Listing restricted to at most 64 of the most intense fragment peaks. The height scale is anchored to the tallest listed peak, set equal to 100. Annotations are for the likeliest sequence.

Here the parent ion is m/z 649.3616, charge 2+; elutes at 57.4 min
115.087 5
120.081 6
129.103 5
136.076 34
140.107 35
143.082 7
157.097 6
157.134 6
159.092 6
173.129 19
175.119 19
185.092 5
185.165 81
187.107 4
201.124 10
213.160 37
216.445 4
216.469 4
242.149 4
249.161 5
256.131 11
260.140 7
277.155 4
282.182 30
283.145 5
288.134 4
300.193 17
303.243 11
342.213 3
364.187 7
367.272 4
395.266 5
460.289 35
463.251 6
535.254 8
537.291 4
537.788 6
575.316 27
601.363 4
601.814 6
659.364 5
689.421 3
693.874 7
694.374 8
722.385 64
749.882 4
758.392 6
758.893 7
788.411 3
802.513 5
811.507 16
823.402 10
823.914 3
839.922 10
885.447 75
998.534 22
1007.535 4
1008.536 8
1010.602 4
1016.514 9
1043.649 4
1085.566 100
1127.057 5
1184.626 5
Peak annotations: 175.119 -> y1, 460.289 -> y3, 575.316 -> y4, 722.385 -> y5, 885.447 -> y6, 998.534 -> y7, 1085.566 -> y8, 1184.626 -> y9, 213.160 -> b2, 300.193 -> b3, 342.213 -> y2-NH3, 282.182 -> b3-H2O, 395.266 -> b4-H2O, 185.165 -> a2, 173.129 -> internal-SL-CO, 187.107 -> internal-VS, 201.124 -> internal-SL, 249.161 -> internal-LY-CO, 277.155 -> internal-LY, 364.187 -> internal-SLY, 120.081 -> imm. F, 136.076 -> imm. Y
Top candidate: LVSLYFDTK[Propionyl]R
Posterior probability: 90%
Other candidates: none
Modified residues: propionylation on K9
Chemical formula: C61H96N14O17
Calculated monoisotopic mass: 1296.7078 Da
Matched intensity: 68%
Bonds covered: 8 of 9
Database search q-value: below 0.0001
Species: Homo sapiens
Neutral mass: 1296.709 Da

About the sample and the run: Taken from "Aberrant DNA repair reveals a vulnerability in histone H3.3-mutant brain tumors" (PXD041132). Species sampled: Homo sapiens. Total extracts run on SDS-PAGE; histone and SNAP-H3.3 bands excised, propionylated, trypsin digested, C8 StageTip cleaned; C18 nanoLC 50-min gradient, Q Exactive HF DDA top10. Sample conditions: strain: U2OS; material: cells (histone gel bands from total extract). The peptides come from proteins digested with trypsin. MS2 spectra: HCD, acquired on Q Exactive HF.